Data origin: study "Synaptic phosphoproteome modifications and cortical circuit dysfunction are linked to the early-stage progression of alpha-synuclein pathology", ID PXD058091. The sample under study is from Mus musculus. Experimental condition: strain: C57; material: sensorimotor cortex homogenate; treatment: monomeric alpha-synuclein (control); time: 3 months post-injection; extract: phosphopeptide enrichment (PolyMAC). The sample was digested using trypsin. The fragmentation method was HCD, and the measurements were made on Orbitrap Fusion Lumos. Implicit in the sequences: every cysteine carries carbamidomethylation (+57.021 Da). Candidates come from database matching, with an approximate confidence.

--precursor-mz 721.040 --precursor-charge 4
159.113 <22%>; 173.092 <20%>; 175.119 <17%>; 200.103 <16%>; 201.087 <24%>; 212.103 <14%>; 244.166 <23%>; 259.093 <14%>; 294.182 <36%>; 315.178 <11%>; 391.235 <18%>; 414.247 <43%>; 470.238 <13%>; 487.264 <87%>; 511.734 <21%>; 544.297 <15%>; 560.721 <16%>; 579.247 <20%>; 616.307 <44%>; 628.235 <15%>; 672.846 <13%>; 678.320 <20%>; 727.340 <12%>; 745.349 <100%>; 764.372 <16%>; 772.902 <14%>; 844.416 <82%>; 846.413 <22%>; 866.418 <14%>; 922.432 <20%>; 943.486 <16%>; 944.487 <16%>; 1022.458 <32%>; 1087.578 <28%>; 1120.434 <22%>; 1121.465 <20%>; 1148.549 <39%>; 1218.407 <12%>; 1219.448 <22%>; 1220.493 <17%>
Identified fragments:
y2	244.166
y3	391.235
y9	1087.578
y9^2	544.297
y13^2	772.902
b3	200.103
y6-H2O	745.349
y16-H3PO4^2	922.432
Proposed sequence: GAAEEADS[Phospho]EDS[Phospho]DAEEKPVKQEDFPK (90%)
Share of listed intensity explained: 23% | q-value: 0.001 | From protein: Tuftelin-interacting protein 11 (Tfip11, Q9ERA6) | Protein positions: 89-113 | Measured neutral mass: 2880.131 Da | Residues the ladder does not order: G1-A3, E4-D12, A13-K16, P17-D22, P24-K25